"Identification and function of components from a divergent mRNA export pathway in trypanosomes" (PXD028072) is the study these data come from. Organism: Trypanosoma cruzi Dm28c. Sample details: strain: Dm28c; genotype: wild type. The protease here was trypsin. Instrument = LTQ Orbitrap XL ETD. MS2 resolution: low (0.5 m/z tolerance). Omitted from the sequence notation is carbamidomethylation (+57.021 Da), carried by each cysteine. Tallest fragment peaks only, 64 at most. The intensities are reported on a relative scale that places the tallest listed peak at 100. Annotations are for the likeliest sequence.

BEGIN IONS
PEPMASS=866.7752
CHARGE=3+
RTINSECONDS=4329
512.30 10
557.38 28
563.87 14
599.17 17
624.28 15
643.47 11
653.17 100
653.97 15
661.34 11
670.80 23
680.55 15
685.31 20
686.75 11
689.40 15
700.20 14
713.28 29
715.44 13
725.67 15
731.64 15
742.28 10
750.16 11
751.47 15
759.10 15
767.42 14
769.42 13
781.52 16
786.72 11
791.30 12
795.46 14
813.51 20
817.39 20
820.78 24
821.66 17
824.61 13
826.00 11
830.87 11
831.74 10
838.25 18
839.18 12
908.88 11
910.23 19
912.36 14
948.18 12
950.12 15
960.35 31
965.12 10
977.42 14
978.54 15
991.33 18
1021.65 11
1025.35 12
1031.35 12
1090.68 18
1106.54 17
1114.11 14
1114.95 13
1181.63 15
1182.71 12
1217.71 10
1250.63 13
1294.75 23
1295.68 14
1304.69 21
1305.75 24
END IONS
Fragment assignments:
- y5, 557.38
- y12, 1304.69
- y12^2, 653.17
- y18^2, 960.35
- b7, 680.55
- b8 +T, 781.52
- b12, 1181.63
- b13 +I, 1294.75
- b19^2, 965.12
- b20^2 +L, 1021.65
- b12 13C, 1182.71
- b13 13C, 1295.68
Shortlist:
- AVEAPLVTEGVDIPDGYMALDIGPR | probable
Modifications: none
Chemical formula: C115H184N28O38S
Monoisotopic mass: 2597.3047 Da
Bonds covered: 6 of 24
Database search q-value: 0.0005
Stretches of unproven order: A1-V7, E9-D12, P14-A19, D21-R25